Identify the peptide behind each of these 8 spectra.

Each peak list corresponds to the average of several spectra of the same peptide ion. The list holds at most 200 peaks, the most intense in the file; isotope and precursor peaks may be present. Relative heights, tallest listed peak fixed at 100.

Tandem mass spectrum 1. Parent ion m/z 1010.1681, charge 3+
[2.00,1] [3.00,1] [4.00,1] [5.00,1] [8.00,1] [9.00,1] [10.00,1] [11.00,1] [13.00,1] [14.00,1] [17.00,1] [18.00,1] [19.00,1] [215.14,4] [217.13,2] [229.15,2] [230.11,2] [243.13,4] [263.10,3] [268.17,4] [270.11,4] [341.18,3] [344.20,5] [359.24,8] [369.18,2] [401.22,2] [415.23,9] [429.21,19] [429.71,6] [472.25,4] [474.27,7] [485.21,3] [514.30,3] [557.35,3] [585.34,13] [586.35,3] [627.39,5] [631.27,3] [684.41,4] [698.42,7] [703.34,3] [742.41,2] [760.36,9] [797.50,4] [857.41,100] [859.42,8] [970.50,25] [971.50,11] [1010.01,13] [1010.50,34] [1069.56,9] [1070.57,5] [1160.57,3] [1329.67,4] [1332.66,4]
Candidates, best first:
- GIPVFAIVDTNSDPDGVDFVIPGNDDAIR 90%
Chemical formula: C134H206N34O46
Calculated monoisotopic mass: 3027.4825 Da
Protein: Small ribosomal subunit protein uS2 (rpsB, P0A7V0)
Species: Escherichia coli
Annotated peaks: internal DF = 263.10, b3 = 268.17, internal PDG = 270.11, internal PVF = 344.20, y3 = 359.24, internal PDGV = 369.18, internal PVFA = 415.23, y8(2+) = 429.21, y8(2+) isotope = 429.71, y4 = 474.27, b5 = 514.30, a6 = 557.35, b6 = 585.34, b6 isotope = 586.35, internal PVFAIV = 627.39, internal PDGVDF = 631.27, b7 = 698.42, y6 = 703.34, y7 = 760.36, b8 = 797.50, y8 = 857.41, y9 = 970.50, y9 isotope = 971.50, y10 = 1069.56, y10 isotope = 1070.57, b13 = 1329.67

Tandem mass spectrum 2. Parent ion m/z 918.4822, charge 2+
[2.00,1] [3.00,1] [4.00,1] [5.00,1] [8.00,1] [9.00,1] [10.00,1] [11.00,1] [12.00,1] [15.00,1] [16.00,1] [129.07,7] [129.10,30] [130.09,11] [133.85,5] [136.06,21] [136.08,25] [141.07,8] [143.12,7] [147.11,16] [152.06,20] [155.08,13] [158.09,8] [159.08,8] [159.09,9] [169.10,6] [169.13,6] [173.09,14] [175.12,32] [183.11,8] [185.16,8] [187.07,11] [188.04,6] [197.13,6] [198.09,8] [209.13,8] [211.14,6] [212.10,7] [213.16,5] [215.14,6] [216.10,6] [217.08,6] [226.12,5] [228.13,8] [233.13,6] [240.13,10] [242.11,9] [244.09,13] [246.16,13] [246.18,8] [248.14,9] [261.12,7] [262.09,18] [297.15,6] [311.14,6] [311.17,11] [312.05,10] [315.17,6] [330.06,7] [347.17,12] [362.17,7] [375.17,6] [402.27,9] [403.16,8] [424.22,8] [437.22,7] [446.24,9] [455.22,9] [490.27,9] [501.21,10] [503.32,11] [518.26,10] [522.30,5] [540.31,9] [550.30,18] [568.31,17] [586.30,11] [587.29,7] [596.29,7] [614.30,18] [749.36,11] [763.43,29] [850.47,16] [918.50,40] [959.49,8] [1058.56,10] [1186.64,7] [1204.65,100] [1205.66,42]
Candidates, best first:
- GTVGM[Oxidation]GIPGSISPYTGVVK 99%
Chemical formula: C81H134N20O26S
Calculated monoisotopic mass: 1834.9499 Da
Protein: Fructokinase (mak, P23917)
Species: Escherichia coli
Annotated peaks: y1-H2O = 129.10, y1-NH3 = 130.09, imm. Y = 136.08, b2-H2O = 141.07, y1 = 147.11, b2 = 159.08, b3-H2O = 240.13, internal PGS = 242.11, y2 = 246.18, internal GM[Oxidation]G = 262.09, b4-H2O = 297.15, b4 = 315.17, internal PYT = 362.17, internal GM[Oxidation]GI = 375.17, y4 = 402.27, b6-CH4SO = 455.22, b6-H2O = 501.21, y5 = 503.32, internal PYTGV = 518.26, b7-CH4SO = 568.31, b7-H2O = 614.30, y7 = 763.43, y8 = 850.47, y12-H2O = 1186.64, y12 = 1204.65, y12 isotope = 1205.66

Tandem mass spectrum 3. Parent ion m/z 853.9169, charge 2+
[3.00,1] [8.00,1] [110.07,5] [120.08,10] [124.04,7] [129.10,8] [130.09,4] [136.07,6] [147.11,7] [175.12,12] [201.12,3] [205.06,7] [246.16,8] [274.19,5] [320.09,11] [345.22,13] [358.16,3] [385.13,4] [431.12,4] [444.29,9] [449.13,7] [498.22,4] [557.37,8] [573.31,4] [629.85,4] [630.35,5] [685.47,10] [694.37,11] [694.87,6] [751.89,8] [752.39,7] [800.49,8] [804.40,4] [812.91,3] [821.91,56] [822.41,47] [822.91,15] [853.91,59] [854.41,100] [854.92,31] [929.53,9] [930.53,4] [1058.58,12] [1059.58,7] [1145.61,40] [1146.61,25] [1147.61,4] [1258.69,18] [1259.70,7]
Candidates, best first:
- GM[Oxidation]DELSEEDKLVVAR 99%
Chemical formula: C70H119N19O28S
Calculated monoisotopic mass: 1705.8193 Da
Protein: ATP synthase subunit beta (atpD, P0ABB4)
Species: Escherichia coli
Annotated peaks: y1 = 175.12, internal LS = 201.12, b2 = 205.06, y2 = 246.16, b3 = 320.09, y3 = 345.22, internal DEL = 358.16, b4-CH4SO = 385.13, b4-H2O = 431.12, y4 = 444.29, b4 = 449.13, b5-CH4SO = 498.22, y5 = 557.37, y10(2+) = 573.31, y11(2+) = 629.85, y11(2+) isotope = 630.35, y6 = 685.47, y12(2+) = 694.37, y12(2+) isotope = 694.87, y13(2+) = 751.89, y13(2+) isotope = 752.39, y7 = 800.49, p-CH4SO(2+) = 821.91, p-CH4SO(2+) isotope = 822.41, p-CH4SO(2+) 2nd isotope = 822.91, p(2+) = 853.91, p(2+) isotope = 854.41, p(2+) 2nd isotope = 854.92, y8 = 929.53, y8 isotope = 930.53, y9 = 1058.58, y9 isotope = 1059.58, y10 = 1145.61, y10 isotope = 1146.61, y10 2nd isotope = 1147.61, y11 = 1258.69, y11 isotope = 1259.70

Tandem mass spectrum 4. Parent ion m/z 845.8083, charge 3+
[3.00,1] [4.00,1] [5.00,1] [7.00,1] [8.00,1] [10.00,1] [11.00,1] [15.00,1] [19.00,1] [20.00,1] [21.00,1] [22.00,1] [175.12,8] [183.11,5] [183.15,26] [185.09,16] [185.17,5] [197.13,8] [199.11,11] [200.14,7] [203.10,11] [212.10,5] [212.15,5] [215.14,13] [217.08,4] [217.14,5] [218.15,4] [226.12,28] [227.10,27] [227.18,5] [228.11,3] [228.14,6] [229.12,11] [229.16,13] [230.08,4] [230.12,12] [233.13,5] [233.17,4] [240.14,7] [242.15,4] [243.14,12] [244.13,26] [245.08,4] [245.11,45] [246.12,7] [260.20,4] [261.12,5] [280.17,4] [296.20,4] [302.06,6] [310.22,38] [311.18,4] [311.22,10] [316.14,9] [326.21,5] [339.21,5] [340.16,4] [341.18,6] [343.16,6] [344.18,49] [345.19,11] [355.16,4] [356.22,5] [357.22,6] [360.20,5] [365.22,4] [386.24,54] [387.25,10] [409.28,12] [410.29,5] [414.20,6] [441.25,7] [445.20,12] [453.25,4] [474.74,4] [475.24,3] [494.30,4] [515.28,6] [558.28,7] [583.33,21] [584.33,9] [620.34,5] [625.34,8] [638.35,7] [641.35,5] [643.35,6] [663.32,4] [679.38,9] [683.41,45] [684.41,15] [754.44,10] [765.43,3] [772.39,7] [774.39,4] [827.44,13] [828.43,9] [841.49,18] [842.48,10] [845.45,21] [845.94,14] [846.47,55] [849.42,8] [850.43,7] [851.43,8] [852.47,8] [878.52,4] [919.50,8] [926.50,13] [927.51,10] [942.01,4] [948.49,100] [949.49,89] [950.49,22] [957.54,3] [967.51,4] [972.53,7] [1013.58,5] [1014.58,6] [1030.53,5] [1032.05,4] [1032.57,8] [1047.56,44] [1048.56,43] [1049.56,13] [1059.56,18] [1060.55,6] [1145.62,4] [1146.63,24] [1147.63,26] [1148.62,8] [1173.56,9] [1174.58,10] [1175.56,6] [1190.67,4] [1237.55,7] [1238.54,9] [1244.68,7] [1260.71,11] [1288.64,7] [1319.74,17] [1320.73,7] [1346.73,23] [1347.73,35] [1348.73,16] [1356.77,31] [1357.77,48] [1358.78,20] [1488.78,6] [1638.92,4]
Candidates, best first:
- GSVLPLLVGLGLDELSMSAPSIPAAK 90%
Chemical formula: C114H195N27O35S
Calculated monoisotopic mass: 2534.4030 Da
Protein: Multiphosphoryl transfer protein 2 (ptsA, P32670)
Species: Escherichia coli
Annotated peaks: y2-H2O = 200.14, y2 = 218.15, b3-H2O = 226.12, b3 = 244.13, b4-H2O = 339.21, b4 = 357.22, y4 = 386.24, y4 isotope = 387.25, y7 = 683.41, y7 isotope = 684.41, y9 = 841.49, y9 isotope = 842.48, y19-H2O(2+) = 919.50, y10 = 972.53, y11 = 1059.56, y11 isotope = 1060.55

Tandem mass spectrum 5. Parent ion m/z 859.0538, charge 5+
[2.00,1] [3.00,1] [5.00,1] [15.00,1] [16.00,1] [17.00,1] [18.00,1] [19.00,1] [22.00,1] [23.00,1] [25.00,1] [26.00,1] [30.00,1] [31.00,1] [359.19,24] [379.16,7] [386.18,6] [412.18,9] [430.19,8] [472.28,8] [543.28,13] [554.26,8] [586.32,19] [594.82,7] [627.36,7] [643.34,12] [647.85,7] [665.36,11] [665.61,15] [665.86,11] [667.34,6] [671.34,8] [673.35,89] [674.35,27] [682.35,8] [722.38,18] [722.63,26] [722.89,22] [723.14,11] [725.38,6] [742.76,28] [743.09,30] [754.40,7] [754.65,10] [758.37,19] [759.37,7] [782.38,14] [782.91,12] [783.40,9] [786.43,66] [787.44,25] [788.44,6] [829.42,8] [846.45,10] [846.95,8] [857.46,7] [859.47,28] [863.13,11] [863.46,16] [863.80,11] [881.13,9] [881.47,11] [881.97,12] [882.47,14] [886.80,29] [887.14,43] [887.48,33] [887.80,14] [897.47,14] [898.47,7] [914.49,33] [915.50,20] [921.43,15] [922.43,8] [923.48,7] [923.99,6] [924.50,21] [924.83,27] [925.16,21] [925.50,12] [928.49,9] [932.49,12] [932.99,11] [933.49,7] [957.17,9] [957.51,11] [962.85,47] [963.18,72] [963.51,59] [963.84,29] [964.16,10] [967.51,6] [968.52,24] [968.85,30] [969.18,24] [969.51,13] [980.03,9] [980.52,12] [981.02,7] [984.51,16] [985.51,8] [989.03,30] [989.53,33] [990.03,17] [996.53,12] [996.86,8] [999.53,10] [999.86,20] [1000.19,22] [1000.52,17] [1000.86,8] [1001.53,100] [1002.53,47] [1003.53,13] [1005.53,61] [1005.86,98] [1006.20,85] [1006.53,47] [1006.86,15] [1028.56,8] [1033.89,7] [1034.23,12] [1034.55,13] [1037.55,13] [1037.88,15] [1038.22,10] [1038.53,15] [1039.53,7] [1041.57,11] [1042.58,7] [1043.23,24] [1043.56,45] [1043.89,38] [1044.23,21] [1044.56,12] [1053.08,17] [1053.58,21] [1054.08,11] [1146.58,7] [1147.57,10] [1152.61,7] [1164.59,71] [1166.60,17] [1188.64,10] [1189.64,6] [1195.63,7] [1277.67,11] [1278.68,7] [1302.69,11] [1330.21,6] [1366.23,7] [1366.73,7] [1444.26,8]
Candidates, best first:
- HFTLKSDVLFNFNKATLKPEGQAALDQLYSQLSNLDPK 99%
Chemical formula: C195H304N50O59
Calculated monoisotopic mass: 4290.2325 Da
Protein: Outer membrane protein A (ompA, P0A910)
Species: Escherichia coli
Annotated peaks: y3 = 359.19, internal YSQ = 379.16, b3 = 386.18, internal PEGQ = 412.18, internal SNLD = 430.19, y4 = 472.28, internal PEGQAA = 554.26, y5 = 586.32, b10(2+) = 594.82, b5 = 627.36, y6 = 673.35, y6 isotope = 674.35, b12(2+) = 725.38, y7 = 786.43, y7 isotope = 787.44, y7 2nd isotope = 788.44, b7 = 829.42, b14(2+) = 846.45, b14(2+) isotope = 846.95, b23(3+) = 863.13, b23(3+) isotope = 863.46, b23(3+) 2nd isotope = 863.80, b24(3+) = 886.80, b24(3+) isotope = 887.14, b24(3+) 2nd isotope = 887.48, b24(3+) 3rd isotope = 887.80, y8-NH3 = 897.47, y8-NH3 isotope = 898.47, y8 = 914.49, y8 isotope = 915.50, b16-H2O(2+) = 923.48, b16-H2O(2+) isotope = 923.99, b25(3+) = 924.50, b25(3+) isotope = 924.83, b25(3+) 2nd isotope = 925.16, b25(3+) 3rd isotope = 925.50, b8 = 928.49, b16(2+) = 932.49, b16(2+) isotope = 932.99, b16(2+) 2nd isotope = 933.49, b26(3+) = 962.85, b26(3+) isotope = 963.18, b26(3+) 2nd isotope = 963.51, b26(3+) 3rd isotope = 963.84, b17-H2O(2+) = 980.03, b17-NH3(2+) = 980.52, b17-NH3(2+) isotope = 981.02, b17(2+) = 989.03, b17(2+) isotope = 989.53, b17(2+) 2nd isotope = 990.03, y9 = 1001.53, y9 isotope = 1002.53, y9 2nd isotope = 1003.53, b27(3+) = 1005.53, b27(3+) isotope = 1005.86, b27(3+) 2nd isotope = 1006.20, b27(3+) 3rd isotope = 1006.53, b9 = 1041.57, b9 isotope = 1042.58, b28(3+) = 1043.23, b28(3+) isotope = 1043.56, b28(3+) 2nd isotope = 1043.89, b28(3+) 3rd isotope = 1044.23, b18(2+) = 1053.08, b18(2+) isotope = 1053.58, b18(2+) 2nd isotope = 1054.08, y10-H2O = 1146.58, y10-NH3 = 1147.57, y10 = 1164.59, b10 = 1188.64, b10 isotope = 1189.64, y11 = 1277.67, y11 isotope = 1278.68, b11 = 1302.69

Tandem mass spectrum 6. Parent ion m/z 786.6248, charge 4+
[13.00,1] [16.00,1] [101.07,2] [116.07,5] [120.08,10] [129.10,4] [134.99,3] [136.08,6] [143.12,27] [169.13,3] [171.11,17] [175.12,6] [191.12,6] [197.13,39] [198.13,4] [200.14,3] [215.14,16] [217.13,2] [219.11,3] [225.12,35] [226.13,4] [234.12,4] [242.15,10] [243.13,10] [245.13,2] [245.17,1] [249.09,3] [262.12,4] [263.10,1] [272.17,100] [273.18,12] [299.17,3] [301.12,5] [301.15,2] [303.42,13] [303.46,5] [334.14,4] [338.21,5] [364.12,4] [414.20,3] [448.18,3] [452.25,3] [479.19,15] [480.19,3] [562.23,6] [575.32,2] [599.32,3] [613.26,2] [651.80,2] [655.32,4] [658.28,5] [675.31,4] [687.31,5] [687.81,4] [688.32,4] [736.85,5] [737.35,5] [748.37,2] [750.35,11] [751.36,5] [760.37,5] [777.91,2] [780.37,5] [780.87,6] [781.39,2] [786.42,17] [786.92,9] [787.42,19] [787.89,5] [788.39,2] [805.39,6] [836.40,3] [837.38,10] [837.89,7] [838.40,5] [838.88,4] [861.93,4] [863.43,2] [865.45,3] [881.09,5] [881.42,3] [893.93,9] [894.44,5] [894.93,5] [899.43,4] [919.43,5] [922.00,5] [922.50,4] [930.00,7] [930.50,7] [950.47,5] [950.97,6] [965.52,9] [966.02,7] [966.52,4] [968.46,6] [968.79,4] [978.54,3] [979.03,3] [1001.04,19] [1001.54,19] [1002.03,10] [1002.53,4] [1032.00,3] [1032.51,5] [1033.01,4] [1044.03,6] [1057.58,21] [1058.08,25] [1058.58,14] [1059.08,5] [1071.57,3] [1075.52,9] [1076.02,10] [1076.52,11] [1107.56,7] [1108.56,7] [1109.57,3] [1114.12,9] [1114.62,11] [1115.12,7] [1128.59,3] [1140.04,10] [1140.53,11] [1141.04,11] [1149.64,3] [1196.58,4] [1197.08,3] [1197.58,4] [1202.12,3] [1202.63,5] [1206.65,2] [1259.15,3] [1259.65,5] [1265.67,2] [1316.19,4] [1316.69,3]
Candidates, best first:
- GIAFDTM[Oxidation]LESYILNSVAGRHDM[Oxidation]DSLAER 99%
Chemical formula: C133H211N37O47S2
Calculated monoisotopic mass: 3142.4699 Da
Protein: DNA polymerase I (polA, P00582)
Species: Escherichia coli
Annotated peaks: imm. F = 120.08, imm. Y = 136.08, a2 = 143.12, b2 = 171.11, y1 = 175.12, b3 = 242.15, internal NSV = 301.15, internal AFD = 334.14, internal DTM[Oxidation] = 364.12, y5 = 575.32, y11(2+) = 651.80, y12-CH4SO(2+) = 655.32, y12(2+) = 687.31, y12(2+) isotope = 687.81, y12(2+) 2nd isotope = 688.32, y13(2+) = 736.85, y13(2+) isotope = 737.35, y14-CH4SO(2+) = 748.37, y20(3+) = 760.37, y14(2+) = 780.37, y14(2+) isotope = 780.87, y7 = 837.38, y7 isotope = 838.40, y16-CH4SO(2+) = 861.93, y16(2+) = 893.93, y16(2+) isotope = 894.44, y16(2+) 2nd isotope = 894.93, y17(2+) = 950.47, y17(2+) isotope = 950.97, y18(2+) = 1032.00, y18(2+) isotope = 1032.51, y18(2+) 2nd isotope = 1033.01, y19(2+) = 1075.52, y19(2+) isotope = 1076.02, y19(2+) 2nd isotope = 1076.52, y20(2+) = 1140.04, y20(2+) isotope = 1140.53, y20(2+) 2nd isotope = 1141.04, y21(2+) = 1196.58, y21(2+) isotope = 1197.08, y21(2+) 2nd isotope = 1197.58

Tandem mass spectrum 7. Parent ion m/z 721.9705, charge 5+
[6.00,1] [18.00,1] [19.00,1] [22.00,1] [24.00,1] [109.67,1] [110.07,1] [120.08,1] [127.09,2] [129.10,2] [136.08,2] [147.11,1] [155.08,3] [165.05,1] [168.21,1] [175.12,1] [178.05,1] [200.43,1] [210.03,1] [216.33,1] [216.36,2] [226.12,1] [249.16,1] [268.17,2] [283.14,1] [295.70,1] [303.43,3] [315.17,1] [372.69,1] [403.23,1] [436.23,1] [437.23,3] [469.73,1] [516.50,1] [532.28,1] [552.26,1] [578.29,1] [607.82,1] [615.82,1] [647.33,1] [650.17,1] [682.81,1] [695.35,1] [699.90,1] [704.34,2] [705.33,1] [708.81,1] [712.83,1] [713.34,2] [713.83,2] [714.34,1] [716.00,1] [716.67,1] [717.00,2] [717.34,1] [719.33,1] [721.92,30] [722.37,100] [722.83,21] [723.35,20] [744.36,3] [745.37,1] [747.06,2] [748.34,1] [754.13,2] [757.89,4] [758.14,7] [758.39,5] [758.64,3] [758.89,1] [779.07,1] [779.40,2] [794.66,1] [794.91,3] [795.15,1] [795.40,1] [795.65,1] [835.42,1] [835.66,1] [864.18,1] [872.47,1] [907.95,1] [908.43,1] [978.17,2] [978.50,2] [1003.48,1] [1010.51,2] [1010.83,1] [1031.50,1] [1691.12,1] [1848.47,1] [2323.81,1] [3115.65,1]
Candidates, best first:
- GPLYFPPADKNAPPPTKPVETQTQSTVPDKNDR 90%
Chemical formula: C160H249N43O52
Calculated monoisotopic mass: 3604.8162 Da
Protein: LPS-assembly lipoprotein LptM (lptM, P0ADN6)
Species: Escherichia coli
Annotated peaks: imm. F = 120.08, a2 = 127.09, imm. Y = 136.08, b2 = 155.08, y1 = 175.12, b3 = 268.17, y6(2+) = 372.69, y4 = 532.28, b5 = 578.29, y6 = 744.36, y6 isotope = 745.37, y21(3+) = 779.07, y21(3+) isotope = 779.40, y16(2+) = 907.95

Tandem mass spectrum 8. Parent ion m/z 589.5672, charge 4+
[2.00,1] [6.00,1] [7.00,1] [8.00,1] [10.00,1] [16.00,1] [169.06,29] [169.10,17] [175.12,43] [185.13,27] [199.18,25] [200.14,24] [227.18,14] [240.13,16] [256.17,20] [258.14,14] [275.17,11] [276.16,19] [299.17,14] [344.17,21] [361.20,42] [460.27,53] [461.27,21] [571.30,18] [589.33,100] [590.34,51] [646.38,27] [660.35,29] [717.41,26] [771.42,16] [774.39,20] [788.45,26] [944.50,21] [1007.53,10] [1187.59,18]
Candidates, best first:
- GQGNVHLVLLHGWGLNAEVWR 90%
Chemical formula: C108H163N33O27
Calculated monoisotopic mass: 2354.2396 Da
Protein: Pimeloyl-[acyl-carrier protein] methyl ester esterase (bioH, P13001)
Species: Escherichia coli
Annotated peaks: b2-NH3 = 169.06, y1 = 175.12, internal LL-CO = 199.18, internal LL = 227.18, internal LNA = 299.17, y2-NH3 = 344.17, y2 = 361.20, y3 = 460.27, y3 isotope = 461.27, y4-H2O = 571.30, y5 = 660.35, y6 = 774.39, y8 = 944.50, y10 = 1187.59

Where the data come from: The sample material stems from Escherichia coli. Fragmentation mode: HCD.